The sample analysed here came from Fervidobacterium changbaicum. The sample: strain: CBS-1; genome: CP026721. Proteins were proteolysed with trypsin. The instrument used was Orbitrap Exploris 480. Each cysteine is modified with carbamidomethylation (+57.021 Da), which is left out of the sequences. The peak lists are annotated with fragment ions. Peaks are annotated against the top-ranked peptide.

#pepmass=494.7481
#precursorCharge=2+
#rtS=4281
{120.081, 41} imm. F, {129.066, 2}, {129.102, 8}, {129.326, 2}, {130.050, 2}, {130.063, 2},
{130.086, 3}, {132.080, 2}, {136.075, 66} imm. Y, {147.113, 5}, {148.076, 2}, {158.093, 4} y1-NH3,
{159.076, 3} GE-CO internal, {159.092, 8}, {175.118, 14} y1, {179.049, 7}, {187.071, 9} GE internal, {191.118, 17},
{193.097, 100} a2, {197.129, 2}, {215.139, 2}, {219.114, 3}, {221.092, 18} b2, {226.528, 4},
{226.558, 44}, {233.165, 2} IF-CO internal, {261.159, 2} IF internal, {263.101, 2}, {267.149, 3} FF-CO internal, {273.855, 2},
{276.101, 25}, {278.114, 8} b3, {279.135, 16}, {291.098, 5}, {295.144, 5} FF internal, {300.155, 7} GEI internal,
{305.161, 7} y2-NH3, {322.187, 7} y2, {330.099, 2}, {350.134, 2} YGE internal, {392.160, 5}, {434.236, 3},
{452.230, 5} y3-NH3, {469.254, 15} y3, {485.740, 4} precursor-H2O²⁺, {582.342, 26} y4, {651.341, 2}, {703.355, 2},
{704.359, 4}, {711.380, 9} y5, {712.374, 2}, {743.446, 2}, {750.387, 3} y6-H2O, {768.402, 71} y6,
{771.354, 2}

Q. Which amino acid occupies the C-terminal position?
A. R, arginine.

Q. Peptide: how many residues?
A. 8 amino acid residues.

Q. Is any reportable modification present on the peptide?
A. None to report.

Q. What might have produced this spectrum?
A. GYGEIFFR
Probability correct: 99%

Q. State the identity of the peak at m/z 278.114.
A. m/z 278.114: b3, the first 3 residues (GYG), charge 1+.

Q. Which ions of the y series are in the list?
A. y1, y2, y3, y4, y5 and y6.